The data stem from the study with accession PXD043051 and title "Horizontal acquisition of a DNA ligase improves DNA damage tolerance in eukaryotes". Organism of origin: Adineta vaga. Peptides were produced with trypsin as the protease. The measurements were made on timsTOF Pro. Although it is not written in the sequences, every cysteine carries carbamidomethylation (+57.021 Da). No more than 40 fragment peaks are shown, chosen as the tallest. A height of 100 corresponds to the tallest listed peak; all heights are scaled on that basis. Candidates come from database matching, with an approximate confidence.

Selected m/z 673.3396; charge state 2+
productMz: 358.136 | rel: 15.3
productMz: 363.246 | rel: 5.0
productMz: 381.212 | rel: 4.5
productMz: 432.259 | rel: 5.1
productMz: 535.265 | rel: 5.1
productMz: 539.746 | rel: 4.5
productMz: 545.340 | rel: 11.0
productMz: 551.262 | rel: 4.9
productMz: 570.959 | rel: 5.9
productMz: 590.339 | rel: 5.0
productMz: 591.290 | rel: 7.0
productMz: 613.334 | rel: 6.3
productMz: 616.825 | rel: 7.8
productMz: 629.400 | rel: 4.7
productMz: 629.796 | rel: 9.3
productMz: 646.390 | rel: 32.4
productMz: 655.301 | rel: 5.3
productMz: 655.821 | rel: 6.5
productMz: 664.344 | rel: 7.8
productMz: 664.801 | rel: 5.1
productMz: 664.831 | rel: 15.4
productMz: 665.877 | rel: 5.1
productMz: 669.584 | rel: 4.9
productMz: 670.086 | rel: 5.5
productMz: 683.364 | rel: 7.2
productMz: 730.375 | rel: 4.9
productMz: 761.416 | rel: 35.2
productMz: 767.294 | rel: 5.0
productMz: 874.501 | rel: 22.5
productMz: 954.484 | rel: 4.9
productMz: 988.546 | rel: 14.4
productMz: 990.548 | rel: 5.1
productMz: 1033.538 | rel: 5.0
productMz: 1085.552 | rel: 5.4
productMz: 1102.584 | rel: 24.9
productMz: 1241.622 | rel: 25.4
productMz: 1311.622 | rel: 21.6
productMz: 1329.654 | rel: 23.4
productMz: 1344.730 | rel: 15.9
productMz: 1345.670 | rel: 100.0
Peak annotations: y3 432.259, y4 545.340, y5 646.390, y6 761.416, y6(2+) 381.212, y7 874.501, y8 988.546, y9 1102.584, b3 358.136, y9-NH3 1085.552, prec-NH3(2+) 664.831, prec 1345.670
Proposed sequence: NENNLDTIEKR 0.99
Modified residues: none; Monoisotopic mass: 1344.6634 Da; Matched intensity: 56%; Bond coverage: 7 of 10; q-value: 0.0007; Observed mass: 1344.665 Da